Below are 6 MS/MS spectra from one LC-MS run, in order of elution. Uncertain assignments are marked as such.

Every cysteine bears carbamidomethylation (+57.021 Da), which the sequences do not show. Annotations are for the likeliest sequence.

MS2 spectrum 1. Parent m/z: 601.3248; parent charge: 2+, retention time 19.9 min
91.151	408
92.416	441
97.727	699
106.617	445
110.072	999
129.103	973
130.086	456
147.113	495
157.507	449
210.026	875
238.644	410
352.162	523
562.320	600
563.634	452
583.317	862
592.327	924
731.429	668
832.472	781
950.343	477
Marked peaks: no assignments
Likeliest peptide: no peptide assigned

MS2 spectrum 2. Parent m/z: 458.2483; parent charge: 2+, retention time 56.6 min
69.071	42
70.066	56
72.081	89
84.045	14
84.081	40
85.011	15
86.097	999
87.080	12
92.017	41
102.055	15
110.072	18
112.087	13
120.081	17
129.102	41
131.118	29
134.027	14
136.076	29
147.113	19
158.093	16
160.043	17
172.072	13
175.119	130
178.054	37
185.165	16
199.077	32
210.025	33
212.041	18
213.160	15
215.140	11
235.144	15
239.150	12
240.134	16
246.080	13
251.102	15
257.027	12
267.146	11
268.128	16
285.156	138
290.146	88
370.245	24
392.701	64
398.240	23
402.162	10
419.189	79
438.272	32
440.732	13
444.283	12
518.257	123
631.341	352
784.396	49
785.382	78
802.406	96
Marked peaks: no assignments
Likeliest peptide: unknown

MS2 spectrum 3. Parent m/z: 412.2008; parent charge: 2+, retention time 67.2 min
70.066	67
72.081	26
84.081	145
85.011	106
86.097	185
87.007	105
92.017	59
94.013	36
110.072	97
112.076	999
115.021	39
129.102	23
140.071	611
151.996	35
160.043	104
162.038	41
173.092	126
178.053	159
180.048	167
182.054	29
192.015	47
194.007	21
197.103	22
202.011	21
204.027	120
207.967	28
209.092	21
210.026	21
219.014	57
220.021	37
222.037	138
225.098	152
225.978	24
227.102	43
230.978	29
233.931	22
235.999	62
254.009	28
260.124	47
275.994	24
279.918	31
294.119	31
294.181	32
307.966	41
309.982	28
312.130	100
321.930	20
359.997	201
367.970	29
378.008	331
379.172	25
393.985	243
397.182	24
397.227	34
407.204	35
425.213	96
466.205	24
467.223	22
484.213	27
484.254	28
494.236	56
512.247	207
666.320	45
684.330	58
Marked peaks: no assignments
Likeliest peptide: no reliable match

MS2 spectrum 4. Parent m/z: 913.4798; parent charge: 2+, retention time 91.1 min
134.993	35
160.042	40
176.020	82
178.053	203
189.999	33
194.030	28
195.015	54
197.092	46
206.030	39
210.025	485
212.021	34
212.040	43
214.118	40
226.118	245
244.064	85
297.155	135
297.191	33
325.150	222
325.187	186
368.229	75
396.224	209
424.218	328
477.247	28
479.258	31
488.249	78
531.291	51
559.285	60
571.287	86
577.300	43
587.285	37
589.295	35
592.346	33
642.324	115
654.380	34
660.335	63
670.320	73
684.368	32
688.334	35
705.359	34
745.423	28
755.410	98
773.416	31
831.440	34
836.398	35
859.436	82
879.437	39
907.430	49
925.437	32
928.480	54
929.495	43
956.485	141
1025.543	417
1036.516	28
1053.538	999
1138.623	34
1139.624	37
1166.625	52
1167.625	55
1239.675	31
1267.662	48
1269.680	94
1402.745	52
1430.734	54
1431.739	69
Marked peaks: no assignments
Likeliest peptide: unassigned

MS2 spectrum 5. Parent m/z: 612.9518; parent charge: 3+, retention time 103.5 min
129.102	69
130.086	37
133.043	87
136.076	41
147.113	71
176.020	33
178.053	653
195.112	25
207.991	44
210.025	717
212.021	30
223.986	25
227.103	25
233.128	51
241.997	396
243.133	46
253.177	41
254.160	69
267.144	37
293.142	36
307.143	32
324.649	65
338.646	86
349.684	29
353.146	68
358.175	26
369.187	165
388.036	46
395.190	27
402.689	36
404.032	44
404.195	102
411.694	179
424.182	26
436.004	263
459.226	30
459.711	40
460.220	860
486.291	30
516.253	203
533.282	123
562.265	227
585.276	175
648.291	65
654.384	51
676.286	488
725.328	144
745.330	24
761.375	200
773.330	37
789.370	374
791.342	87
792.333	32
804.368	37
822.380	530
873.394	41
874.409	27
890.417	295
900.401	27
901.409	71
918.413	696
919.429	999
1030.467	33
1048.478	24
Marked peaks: no assignments
Likeliest peptide: unidentified

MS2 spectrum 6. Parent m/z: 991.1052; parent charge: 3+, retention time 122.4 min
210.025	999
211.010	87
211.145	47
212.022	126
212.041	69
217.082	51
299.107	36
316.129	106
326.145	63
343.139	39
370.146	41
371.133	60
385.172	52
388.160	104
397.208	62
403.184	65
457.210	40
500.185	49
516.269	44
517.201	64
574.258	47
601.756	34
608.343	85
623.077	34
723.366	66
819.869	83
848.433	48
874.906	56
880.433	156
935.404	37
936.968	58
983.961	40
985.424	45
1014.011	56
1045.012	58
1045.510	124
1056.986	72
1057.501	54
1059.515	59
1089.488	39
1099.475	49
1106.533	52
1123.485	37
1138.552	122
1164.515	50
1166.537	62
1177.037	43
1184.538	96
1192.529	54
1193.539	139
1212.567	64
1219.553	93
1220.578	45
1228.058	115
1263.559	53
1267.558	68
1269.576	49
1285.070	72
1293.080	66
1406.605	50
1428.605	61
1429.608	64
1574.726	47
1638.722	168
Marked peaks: no assignments
Likeliest peptide: unassigned

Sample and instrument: Sample organism: Drosophila melanogaster. The study maps in vivo protein partners of Dicer-2 in adult fruit flies by anti-GFP immunoprecipitation and mass spectrometry. Dicer-2 null flies complemented with wild-type, helicase-mutant or RNase III-mutant GFP::Dicer-2 were compared with control lines (wild-type and GFP-expressing) after mock (TRIS) or Drosophila C virus injection, in triplicate. Whole flies lysed, anti-GFP immunoprecipitation (uMACS), methanol/ammonium acetate precipitation, reduction-alkylation, trypsin digestion; nanoLC C18 reversed-phase, Q Exactive Plus, positive mode DDA, HCD; spectral counting. Experimental condition: material: whole adult flies; extract: anti-GFP immunoprecipitate. The protease here was trypsin.